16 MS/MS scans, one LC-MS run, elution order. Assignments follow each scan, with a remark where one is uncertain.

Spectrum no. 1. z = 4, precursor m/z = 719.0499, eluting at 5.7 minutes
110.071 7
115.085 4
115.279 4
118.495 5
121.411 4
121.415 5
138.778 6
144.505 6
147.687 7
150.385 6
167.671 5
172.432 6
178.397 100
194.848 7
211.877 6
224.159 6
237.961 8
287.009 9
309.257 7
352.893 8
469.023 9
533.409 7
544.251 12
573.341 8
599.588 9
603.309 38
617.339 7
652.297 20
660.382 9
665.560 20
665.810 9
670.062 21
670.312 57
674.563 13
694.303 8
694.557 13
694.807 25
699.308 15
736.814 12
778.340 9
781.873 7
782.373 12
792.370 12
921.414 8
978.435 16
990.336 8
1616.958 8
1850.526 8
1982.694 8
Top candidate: [+304.2071]-NEEDEGHSNSS[+79.9663]PRHS[+79.9663]EAATAQR
Estimated confidence: 55%
Other possibilities: none close
Explained peaks: 603.309 (y11-H3PO4(2+)), 694.807 (p-H3PO4(4+) 13C), 652.297 (y11(2+)), 978.435 (b6), 694.557 (p-H3PO4(4+)), 736.814 (b11-H3PO4(2+)), 792.370 (b4), 921.414 (b5), 617.339 (y6), 110.071 (immonium H)

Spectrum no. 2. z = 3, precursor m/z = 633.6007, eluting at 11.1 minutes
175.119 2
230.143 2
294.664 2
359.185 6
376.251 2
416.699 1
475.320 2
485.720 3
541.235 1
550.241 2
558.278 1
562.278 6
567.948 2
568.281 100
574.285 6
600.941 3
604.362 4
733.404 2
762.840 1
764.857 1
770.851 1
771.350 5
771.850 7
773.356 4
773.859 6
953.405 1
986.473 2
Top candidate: [+304.2071]-AVEES[+79.9663]S[+79.9663]DEERQR
Estimated confidence: 90%
Other possibilities: none close
Explained peaks: 359.185 (y5(2+)), 604.362 (b3), 600.941 (p-H3PO4(3+)), 230.143 (y3(2+)), 475.320 (b2), 294.664 (y4(2+)), 376.251 (b1), 175.119 (y1), 733.404 (b4), 416.699 (y6(2+))

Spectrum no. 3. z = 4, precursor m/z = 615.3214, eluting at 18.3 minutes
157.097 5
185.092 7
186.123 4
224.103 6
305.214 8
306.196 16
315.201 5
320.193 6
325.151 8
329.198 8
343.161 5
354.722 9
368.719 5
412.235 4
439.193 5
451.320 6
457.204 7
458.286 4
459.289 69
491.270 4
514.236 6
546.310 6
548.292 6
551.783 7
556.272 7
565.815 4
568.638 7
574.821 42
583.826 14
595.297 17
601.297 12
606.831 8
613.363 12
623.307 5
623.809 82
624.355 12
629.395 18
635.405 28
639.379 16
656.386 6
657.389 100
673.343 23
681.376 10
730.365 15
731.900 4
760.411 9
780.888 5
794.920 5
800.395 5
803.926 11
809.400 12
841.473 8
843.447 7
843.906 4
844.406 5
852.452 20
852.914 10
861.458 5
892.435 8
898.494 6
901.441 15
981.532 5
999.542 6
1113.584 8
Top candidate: [+304.2071]-PGPTPSGTNVGSSGRS[+79.9663]PSK[+304.2071]
Estimated confidence: 75%
Other possibilities: [+304.2071]-PGPTPSGTNVGSS[+79.9663]GRSPSK[+304.2071] (20%); [+304.2071]-PGPTPSGTNVGS[+79.9663]SGRSPSK[+304.2071] (5%)
The doubt is over which residue is modified.
Explained peaks (top candidate): 657.389 (b4), 623.809 (y9(2+)), 459.289 (b2), 574.821 (y9-H3PO4(2+)), 635.405 (y3), 673.343 (y10(2+)), 852.452 (y15-H3PO4(2+)), 629.395 (a4), 595.297 (y8(2+)), 639.379 (b4-H2O), 730.365 (y11(2+)), 901.441 (y15(2+)), 601.297 (y15(3+)), 624.355 (y10-H3PO4(2+)), 809.400 (y13(2+)), 803.926 (y14-H3PO4(2+)), 852.914 (y14(2+)), 681.376 (y11-H3PO4(2+)), 760.411 (y13-H3PO4(2+)), 841.473 (b6), 892.435 (y15-H2O(2+)), 305.214 (tag ion), 1113.584 (b9), 185.092 (internal PS), 551.783 (y7(2+)), 556.272 (internal PSGTNV), 457.204 (internal PSGTN), 898.494 (b7), 546.310 (y8-H3PO4(2+)), 999.542 (b8), 451.320 (y1), 800.395 (y13-H2O(2+)), 157.097 (internal VG), 844.406 (y14-NH3(2+)), 780.888 (y12(2+)), 981.532 (b8-H2O), 343.161 (internal TPSG), 843.906 (y14-H2O(2+)), 731.900 (y12-H3PO4(2+))

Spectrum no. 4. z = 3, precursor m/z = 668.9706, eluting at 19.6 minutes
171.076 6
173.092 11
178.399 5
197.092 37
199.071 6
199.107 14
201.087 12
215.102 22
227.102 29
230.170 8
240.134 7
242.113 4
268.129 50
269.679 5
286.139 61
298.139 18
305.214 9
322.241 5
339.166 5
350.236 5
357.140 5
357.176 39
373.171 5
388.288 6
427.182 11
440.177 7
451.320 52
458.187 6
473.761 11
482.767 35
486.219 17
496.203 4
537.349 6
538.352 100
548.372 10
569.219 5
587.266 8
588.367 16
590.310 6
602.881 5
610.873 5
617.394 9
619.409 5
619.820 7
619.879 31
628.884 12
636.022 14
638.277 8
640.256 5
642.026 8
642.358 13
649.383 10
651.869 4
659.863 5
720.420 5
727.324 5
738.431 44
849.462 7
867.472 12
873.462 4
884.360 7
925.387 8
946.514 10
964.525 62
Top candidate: [+42.0106]-ATAAETS[+79.9663]ASEPEAESK[+304.2071]
Estimated confidence: 60%
Other possibilities: [+42.0106]-ATAAETSAS[+79.9663]EPEAESK[+304.2071] (35%)
The doubt is over which residue is modified.
Explained peaks (top candidate): 538.352 (y2), 964.525 (y6), 286.139 (b3), 451.320 (y1), 268.129 (b3-H2O), 738.431 (y4), 357.176 (b4), 197.092 (b2-H2O), 482.767 (y6(2+)), 227.102 (internal EP), 215.102 (b2), 298.139 (internal PEA), 486.219 (b5), 199.107 (internal EP-CO), 867.472 (y5), 201.087 (internal AE), 173.092 (internal TA), 473.761 (y6-H2O(2+)), 427.182 (internal EPEA), 649.383 (y3-H2O), 946.514 (y6-H2O), 305.214 (tag ion), 587.266 (b6), 849.462 (y5-H2O), 727.324 (b8-H3PO4), 373.171 (internal TAAE), 339.166 (b4-H2O), 269.679 (y2(2+)), 720.420 (y4-H2O)

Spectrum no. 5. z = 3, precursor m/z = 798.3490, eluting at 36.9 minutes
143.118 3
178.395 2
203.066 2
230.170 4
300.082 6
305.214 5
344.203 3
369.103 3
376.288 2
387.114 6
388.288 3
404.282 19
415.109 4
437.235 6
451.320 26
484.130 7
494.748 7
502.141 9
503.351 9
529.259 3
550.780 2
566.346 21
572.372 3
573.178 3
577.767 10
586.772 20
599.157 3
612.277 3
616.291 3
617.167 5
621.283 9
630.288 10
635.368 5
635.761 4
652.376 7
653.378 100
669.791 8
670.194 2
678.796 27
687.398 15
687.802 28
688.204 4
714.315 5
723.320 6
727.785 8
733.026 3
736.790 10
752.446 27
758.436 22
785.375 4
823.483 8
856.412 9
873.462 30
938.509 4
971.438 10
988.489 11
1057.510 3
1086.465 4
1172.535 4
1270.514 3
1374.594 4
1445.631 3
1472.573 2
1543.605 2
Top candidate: [+304.2071]-VVS[+79.9663]DADDS[+79.9663]DSDAVSDK[+304.2071]
Estimated confidence: 95%
Other possibilities: none close
Explained peaks: 653.378 (y3), 873.462 (b6-H3PO4), 752.446 (y4), 451.320 (y1), 758.436 (b5-H3PO4), 566.346 (y2), 404.282 (b1), 687.398 (b4-H3PO4), 988.489 (b7-H3PO4), 971.438 (b6), 503.351 (b2), 856.412 (b5), 823.483 (y5), 635.368 (y3-H2O), 305.214 (tag ion), 785.375 (b4), 1086.465 (b7), 938.509 (y6), 572.372 (b3-H3PO4), 1270.514 (b9-H3PO4), 203.066 (internal DS), 1472.573 (b11-H3PO4), 1543.605 (b12-H3PO4), 376.288 (a1)

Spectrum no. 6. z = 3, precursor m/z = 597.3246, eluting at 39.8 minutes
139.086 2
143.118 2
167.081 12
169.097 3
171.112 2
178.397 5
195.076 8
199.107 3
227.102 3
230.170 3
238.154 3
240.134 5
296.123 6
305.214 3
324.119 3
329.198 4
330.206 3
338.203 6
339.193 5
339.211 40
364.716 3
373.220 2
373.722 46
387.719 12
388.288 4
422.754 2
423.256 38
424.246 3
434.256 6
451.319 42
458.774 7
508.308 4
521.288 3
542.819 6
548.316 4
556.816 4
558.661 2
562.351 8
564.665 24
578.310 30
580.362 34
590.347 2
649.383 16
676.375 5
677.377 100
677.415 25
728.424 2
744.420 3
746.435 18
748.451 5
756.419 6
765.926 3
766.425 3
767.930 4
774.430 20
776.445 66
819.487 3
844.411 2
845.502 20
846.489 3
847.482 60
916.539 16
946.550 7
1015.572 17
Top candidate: [+304.2071]-ESGVVAVS[+79.9663]PEK[+304.2071]
Estimated confidence: 99%
Other possibilities: none close
Explained peaks: 677.377 (b4), 776.445 (b5), 847.482 (b6), 373.722 (y4-H3PO4(2+)), 451.319 (y1), 339.211 (y3(2+)), 423.256 (y5-H3PO4(2+)), 580.362 (y2), 578.310 (b3), 677.415 (y3), 564.665 (p-H3PO4(3+)), 845.502 (y5-H3PO4), 746.435 (y4-H3PO4), 1015.572 (b8-H3PO4), 649.383 (a4), 916.539 (y6-H3PO4), 562.351 (y2-H2O), 946.550 (b7), 458.774 (y6-H3PO4(2+)), 434.256 (b1), 748.451 (a5), 508.308 (y7-H3PO4(2+)), 305.214 (tag ion), 199.107 (internal PE-CO), 227.102 (internal PE), 819.487 (a6), 330.206 (y3-H2O(2+)), 521.288 (b2), 171.112 (internal VA), 844.411 (y4), 143.118 (internal VA-CO)

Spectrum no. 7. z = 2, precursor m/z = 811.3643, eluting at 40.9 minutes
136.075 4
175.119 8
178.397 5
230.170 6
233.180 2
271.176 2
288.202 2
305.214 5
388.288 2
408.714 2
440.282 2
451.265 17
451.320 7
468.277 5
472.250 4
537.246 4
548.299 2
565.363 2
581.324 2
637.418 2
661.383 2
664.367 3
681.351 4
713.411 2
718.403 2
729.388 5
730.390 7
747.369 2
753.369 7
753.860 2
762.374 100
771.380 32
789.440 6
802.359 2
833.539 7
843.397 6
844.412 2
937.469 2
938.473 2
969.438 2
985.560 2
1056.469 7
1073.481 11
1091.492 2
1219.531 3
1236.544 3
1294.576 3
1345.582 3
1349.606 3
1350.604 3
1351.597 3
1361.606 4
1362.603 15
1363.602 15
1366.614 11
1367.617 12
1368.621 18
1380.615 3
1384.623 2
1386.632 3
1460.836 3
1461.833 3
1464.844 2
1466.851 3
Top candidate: [+304.2071]-YSGS[+79.9663]YNDYLR
Estimated confidence: 85%
Other possibilities: [+304.2071]-YS[+79.9663]GSYNDYLR (15%)
The doubt is over which residue is modified.
Explained peaks (top candidate): 762.374 (p-H3PO4(2+)), 451.265 (y3), 1073.481 (b7-H3PO4), 175.119 (y1), 1056.469 (y9-H3PO4), 843.397 (y6), 468.277 (b1), 305.214 (tag ion), 136.075 (immonium Y), 681.351 (b4-H3PO4), 1236.544 (b8-H3PO4), 969.438 (y8-H3PO4), 440.282 (a1), 844.412 (b5-H3PO4), 802.359 (p-H2O(2+)), 288.202 (y2), 271.176 (y2-NH3)

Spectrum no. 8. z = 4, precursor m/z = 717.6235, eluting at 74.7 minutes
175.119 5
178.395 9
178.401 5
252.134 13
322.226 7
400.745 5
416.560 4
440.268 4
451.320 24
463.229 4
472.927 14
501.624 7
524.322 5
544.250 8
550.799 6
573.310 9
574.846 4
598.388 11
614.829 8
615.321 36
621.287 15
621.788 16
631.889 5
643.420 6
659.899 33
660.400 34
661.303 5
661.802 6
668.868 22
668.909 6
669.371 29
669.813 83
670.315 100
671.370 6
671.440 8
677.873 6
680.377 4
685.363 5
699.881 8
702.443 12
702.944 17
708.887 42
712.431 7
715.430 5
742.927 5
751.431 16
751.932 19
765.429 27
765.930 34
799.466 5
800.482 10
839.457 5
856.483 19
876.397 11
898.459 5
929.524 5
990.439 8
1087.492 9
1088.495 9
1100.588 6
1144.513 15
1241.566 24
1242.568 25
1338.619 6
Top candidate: [+304.2071]-RLS[+79.9663]GPLHTLGIPPGPNC[+57.0215]TPAQGSR
Estimated confidence: 99%
Other possibilities: none close
Explained peaks: 670.315 (y13(2+) 13C), 669.813 (y13(2+)), 708.887 (b10(2+)), 615.321 (y6), 660.400 (b10-H3PO4(2+) 13C), 765.930 (b11(2+) 13C), 659.899 (b10-H3PO4(2+)), 765.429 (b11(2+)), 1242.568 (y12 13C), 1241.566 (y12), 621.788 (y12(2+) 13C), 621.287 (y12(2+)), 1144.513 (y11), 472.927 (b10(3+)), 252.134 (internal PPG), 876.397 (y8), 573.310 (b7(2+)), 1088.495 (y10 13C), 1087.492 (y10), 614.829 (b8-H2O(2+)), 699.881 (b10-H2O(2+)), 990.439 (y9), 544.250 (y10(2+)), 671.370 (b9-H2O(2+)), 661.802 (y13-NH3(2+) 13C), 1338.619 (y13), 643.420 (b3-H3PO4), 175.119 (y1), 898.459 (b23(3+)), 661.303 (y13-NH3(2+)), 524.322 (b7-H3PO4(2+)), 463.229 (internal PPGPN), 680.377 (b9(2+)), 574.846 (b8-H3PO4(2+))

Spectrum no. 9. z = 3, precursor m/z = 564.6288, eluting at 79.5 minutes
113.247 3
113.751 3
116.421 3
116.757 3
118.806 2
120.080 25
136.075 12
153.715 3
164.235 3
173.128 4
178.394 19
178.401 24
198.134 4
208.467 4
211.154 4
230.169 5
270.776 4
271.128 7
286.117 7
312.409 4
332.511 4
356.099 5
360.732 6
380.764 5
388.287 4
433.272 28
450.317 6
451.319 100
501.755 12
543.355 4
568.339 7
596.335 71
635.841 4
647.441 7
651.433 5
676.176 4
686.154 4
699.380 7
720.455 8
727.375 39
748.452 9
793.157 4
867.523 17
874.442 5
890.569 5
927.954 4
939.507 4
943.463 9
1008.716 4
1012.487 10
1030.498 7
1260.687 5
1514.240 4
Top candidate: [+304.2071]-QYMFS[+79.9663]SLK[+304.2071]
Estimated confidence: 95%
Other possibilities: none close
Explained peaks: 451.319 (y1), 596.335 (b2), 727.375 (b3), 433.272 (b1), 120.080 (immonium F), 867.523 (y5-H3PO4), 136.075 (immonium Y), 943.463 (b5-H3PO4), 720.455 (y4-H3PO4), 699.380 (a3), 1030.498 (b6-H3PO4), 568.339 (a2), 360.732 (y4-H3PO4(2+)), 874.442 (b4), 651.433 (y3)

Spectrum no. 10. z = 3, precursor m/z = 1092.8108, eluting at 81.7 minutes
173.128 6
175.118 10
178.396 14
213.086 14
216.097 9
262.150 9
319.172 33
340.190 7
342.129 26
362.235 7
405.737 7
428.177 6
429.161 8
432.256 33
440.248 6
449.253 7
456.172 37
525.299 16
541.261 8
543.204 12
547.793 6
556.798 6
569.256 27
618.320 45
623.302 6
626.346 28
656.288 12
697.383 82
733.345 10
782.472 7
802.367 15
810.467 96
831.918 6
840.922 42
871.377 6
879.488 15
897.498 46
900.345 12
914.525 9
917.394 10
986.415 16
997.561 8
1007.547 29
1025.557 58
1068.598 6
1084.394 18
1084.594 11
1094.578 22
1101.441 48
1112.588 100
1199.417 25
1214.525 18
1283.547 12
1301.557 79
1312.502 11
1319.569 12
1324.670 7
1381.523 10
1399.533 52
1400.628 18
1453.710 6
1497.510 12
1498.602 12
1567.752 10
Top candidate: [+304.2071]-GYTALSQSPDENLVSLDS[+79.9663]DS[+79.9663]DGELGSR
Estimated confidence: 99%
Other possibilities: none close
Explained peaks: 1112.588 (b8), 810.467 (b5), 697.383 (b4), 1025.557 (b7), 1399.533 (y13-H3PO4), 897.498 (b6), 618.320 (y6), 456.172 (internal PDEN), 319.172 (y3), 432.256 (y4), 1007.547 (b7-H2O), 626.346 (b3), 569.256 (internal PDENL), 342.129 (internal PDE), 1199.417 (y11-H3PO4), 1094.578 (b8-H2O), 1084.394 (y10-H3PO4), 525.299 (b2), 879.488 (b6-H2O), 802.367 (y8-H3PO4), 213.086 (internal PD), 1498.602 (y14-H3PO4), 900.345 (y8), 1497.510 (y13), 1084.594 (a8), 1312.502 (y12-H3PO4), 917.394 (y9-H3PO4), 1567.752 (b12), 175.118 (y1), 733.345 (y7), 216.097 (internal SQ), 262.150 (y2), 997.561 (a7), 429.161 (internal SPDE), 782.472 (a5), 1324.670 (b10), 362.235 (b1), 1453.710 (b11), 428.177 (internal QSPD)

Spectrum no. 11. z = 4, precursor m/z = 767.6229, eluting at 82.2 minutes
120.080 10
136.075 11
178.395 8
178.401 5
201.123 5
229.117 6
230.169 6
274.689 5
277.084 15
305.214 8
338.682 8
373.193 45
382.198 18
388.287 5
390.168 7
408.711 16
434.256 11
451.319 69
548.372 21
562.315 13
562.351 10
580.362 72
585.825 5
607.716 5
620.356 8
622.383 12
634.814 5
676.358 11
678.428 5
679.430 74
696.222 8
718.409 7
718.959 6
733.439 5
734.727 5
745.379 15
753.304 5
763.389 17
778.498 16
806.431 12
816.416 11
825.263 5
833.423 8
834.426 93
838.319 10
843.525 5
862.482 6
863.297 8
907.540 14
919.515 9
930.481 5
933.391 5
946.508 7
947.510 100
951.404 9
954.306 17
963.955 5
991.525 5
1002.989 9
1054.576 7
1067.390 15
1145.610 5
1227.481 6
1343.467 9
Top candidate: [+304.2071]-EQNSALPTSS[+79.9663]QDEELM[+15.9949]EVVEK[+304.2071]
Estimated confidence: 50%
Other possibilities: [+304.2071]-EQNSALPTS[+79.9663]SQDEELM[+15.9949]EVVEK[+304.2071] (45%)
The doubt is over which residue is modified.
Explained peaks (top candidate): 947.510 (b6), 834.426 (b5), 679.430 (y3), 580.362 (y2), 451.319 (y1), 763.389 (b4), 778.498 (y4), 277.084 (internal M[+15.9949]E), 745.379 (b4-H2O), 907.540 (y5), 562.315 (b2), 806.431 (a5), 434.256 (b1), 676.358 (b3), 816.416 (b5-H2O), 562.351 (y2-H2O), 919.515 (a6), 696.222 (internal PTSS[+79.9663]QD), 305.214 (tag ion), 390.168 (internal ELM[+15.9949]), 1054.576 (y6), 229.117 (internal EV), 201.123 (internal EV-CO), 930.481 (b6-NH3), 1145.610 (b8)

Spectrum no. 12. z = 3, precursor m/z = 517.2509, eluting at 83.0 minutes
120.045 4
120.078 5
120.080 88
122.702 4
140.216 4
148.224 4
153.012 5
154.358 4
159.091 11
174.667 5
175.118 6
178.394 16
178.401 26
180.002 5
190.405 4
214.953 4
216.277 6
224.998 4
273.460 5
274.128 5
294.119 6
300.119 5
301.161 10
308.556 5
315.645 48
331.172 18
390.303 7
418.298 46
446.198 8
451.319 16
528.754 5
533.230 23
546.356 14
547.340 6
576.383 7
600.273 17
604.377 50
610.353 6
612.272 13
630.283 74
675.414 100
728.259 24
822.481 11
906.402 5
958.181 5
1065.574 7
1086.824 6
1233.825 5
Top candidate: [+304.2071]-LWAFPSDSS[+79.9663]R
Estimated confidence: 50%
Other possibilities: [+304.2071]-LWAFPSDS[+79.9663]SR (50%)
The doubt is over which residue is modified.
Explained peaks (top candidate): 675.414 (b3), 120.080 (immonium F), 630.283 (y6-H3PO4), 604.377 (b2), 315.645 (y6-H3PO4(2+)), 418.298 (b1), 728.259 (y6), 533.230 (y5-H3PO4), 331.172 (y3-H3PO4), 822.481 (b4), 159.091 (immonium W), 446.198 (y4-H3PO4), 576.383 (a2), 390.303 (a1), 175.118 (y1), 300.119 (internal PSD)

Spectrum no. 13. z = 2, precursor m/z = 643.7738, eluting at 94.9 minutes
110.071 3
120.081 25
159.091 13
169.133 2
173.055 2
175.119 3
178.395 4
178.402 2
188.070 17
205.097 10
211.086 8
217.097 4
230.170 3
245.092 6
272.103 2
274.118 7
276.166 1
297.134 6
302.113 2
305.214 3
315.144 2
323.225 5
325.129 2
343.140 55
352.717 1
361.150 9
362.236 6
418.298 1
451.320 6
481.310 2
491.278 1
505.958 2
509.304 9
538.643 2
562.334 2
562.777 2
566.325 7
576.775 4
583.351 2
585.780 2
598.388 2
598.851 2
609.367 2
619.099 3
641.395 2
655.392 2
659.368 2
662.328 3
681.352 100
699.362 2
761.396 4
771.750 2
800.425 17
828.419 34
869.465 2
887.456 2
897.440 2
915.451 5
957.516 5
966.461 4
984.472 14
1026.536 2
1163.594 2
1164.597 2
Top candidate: [+304.2071]-GFGDFSS[+79.9663]W
Estimated confidence: 98%
Other possibilities: none close
Explained peaks: 681.352 (b4), 828.419 (b5), 120.081 (immonium F), 800.425 (a5), 984.472 (b7-H3PO4), 159.091 (immonium W), 205.097 (y1), 509.304 (b2), 361.150 (y3-H3PO4), 566.325 (b3), 274.118 (y2-H3PO4), 362.236 (b1), 915.451 (b6), 305.214 (tag ion), 897.440 (b6-H2O), 481.310 (a2), 887.456 (a6), 173.055 (internal GD)

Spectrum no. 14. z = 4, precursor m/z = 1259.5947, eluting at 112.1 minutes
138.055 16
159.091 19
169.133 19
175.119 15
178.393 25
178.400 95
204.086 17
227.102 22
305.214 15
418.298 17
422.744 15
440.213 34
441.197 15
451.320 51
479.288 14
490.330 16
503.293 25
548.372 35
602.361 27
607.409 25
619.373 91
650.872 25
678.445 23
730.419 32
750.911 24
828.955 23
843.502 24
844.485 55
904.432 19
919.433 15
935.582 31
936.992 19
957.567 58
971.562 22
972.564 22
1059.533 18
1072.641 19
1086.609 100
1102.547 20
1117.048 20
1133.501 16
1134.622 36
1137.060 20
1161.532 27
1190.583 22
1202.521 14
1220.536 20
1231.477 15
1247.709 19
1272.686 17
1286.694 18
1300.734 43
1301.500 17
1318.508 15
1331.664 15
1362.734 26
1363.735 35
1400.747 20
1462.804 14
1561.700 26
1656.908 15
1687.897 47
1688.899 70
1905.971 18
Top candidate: [+304.2071]-LSNPQIEWQNSTIDS[+79.9663]EDGEQFDNMTDGVAEPMHGSLAGVK[+304.2071]
Estimated confidence: 55%
Other possibilities: [+304.2071]-LSNPQIEWQNS[+79.9663]TIDSEDGEQFDNMTDGVAEPMHGSLAGVK[+304.2071] (25%); [+304.2071]-LSNPQIEWQNST[+79.9663]IDSEDGEQFDNMTDGVAEPMHGSLAGVK[+304.2071] (10%)
The doubt is over which residue is modified.
Explained peaks (top candidate): 1086.609 (b7), 619.373 (b3), 957.567 (b6), 844.485 (b5), 451.320 (y1), 1300.734 (y10), 935.582 (y7), 1561.700 (y27-H3PO4(2+)), 607.409 (y3), 650.872 (y10(2+)), 750.911 (y12(2+)), 828.955 (y14(2+)), 678.445 (y4), 1190.583 (y20(2+)), 227.102 (internal EP), 1117.048 (y19(2+)), 1400.747 (b9), 159.091 (immonium W), 936.992 (y16(2+)), 1072.641 (y8), 1059.533 (y18(2+)), 1272.686 (b8), 418.298 (b1), 1133.501 (y38(4+)), 305.214 (tag ion), 1656.908 (y14)

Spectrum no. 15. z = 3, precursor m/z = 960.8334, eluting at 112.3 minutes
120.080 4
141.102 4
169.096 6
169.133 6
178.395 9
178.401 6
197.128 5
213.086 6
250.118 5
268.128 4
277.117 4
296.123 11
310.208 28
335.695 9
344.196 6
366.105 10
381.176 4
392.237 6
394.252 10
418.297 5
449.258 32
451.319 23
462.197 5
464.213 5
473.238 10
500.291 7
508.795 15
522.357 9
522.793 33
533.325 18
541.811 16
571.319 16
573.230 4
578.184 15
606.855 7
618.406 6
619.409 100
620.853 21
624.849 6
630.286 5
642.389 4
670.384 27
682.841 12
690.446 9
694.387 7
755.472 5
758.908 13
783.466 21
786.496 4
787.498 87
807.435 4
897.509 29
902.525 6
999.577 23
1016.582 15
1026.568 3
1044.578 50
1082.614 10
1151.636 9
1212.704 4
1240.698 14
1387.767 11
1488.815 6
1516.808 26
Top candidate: [+304.2071]-LDHINFPVFEPST[+79.9663]PDPAPAK[+304.2071]
Estimated confidence: 95%
Other possibilities: none close
Explained peaks: 619.409 (y3), 787.498 (y5), 1044.578 (b6), 522.793 (b6(2+)), 449.258 (b5(2+)), 897.509 (b5), 310.208 (y3(2+)), 670.384 (b3), 1516.808 (b10), 451.319 (y1), 999.577 (y7), 620.853 (b8(2+)), 783.466 (b4), 533.325 (b2), 541.811 (y8-H3PO4(2+)), 571.319 (b7(2+)), 578.184 (internal PST[+79.9663]PD), 1016.582 (a6), 1240.698 (b8), 758.908 (b10(2+)), 682.841 (y10(2+)), 1387.767 (b9), 366.105 (internal PST[+79.9663]), 473.238 (internal PVFE), 394.252 (y5(2+)), 1082.614 (y8-H3PO4), 335.695 (b3(2+)), 690.446 (y4), 522.357 (y2), 500.291 (y7(2+)), 694.387 (b9(2+)), 169.133 (internal PV-CO), 392.237 (b4(2+)), 213.086 (internal PD), 902.525 (y6), 344.196 (internal FPV), 1488.815 (a10), 169.096 (internal PA), 418.297 (b1), 197.128 (internal PV), 755.472 (a4), 277.117 (internal FE), 381.176 (internal PDPA), 807.435 (b11(2+)), 1212.704 (a8), 120.080 (immonium F), 642.389 (a3), 141.102 (internal PA-CO), 1026.568 (b6-H2O)

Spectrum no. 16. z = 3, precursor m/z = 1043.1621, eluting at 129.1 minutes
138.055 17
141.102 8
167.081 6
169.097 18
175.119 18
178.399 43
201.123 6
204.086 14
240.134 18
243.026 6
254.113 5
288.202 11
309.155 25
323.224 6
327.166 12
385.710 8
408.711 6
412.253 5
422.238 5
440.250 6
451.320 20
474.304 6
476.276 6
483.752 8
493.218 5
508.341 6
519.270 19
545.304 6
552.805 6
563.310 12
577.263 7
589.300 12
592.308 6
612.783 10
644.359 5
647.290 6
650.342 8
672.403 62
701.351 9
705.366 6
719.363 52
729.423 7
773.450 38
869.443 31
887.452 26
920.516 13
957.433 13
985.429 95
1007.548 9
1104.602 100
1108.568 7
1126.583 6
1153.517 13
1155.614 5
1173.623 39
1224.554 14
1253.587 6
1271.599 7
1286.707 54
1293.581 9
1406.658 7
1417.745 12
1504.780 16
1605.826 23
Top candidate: [+304.2071]-GNSSS[+79.9663]PAPAASITSMLS[+79.9663]PSFTPTSVIR
Estimated confidence: 98%
Other possibilities: none close
Explained peaks: 1104.602 (y10), 985.429 (b7), 672.403 (y6), 1286.707 (y12-H3PO4), 719.363 (b5-H3PO4), 1173.623 (y11-H3PO4), 773.450 (y7), 887.452 (b7-H3PO4), 1605.826 (y15-H3PO4), 240.134 (internal APA), 169.097 (internal PA), 175.119 (y1), 1504.780 (y14-H3PO4), 1224.554 (b10), 957.433 (a7), 920.516 (y8), 1153.517 (b9), 327.166 (internal PAAS), 1417.745 (y13-H3PO4), 563.310 (b3), 288.202 (y2), 1007.548 (y9), 1293.581 (b11-H2O), 141.102 (internal PA-CO), 650.342 (b4), 1271.599 (y11), 1406.658 (b12-H2O), 552.805 (y10(2+)), 201.123 (internal SI), 545.304 (b3-H2O), 474.304 (y4), 1253.587 (y11-H2O), 1126.583 (b10-H3PO4), 476.276 (b2), 440.250 (internal PAASI)

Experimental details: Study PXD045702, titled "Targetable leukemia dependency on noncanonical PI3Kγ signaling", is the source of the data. Source species: Homo sapiens. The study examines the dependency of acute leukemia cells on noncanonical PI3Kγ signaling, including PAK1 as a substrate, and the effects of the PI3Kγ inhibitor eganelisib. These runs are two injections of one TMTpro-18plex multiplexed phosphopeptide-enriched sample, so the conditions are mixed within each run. Sample conditions: extract: phosphopeptide enrichment (Fe-NTA). The enzyme used for digestion was trypsin. Mass spectrometer: Orbitrap Fusion Lumos. Fragmentation method: HCD.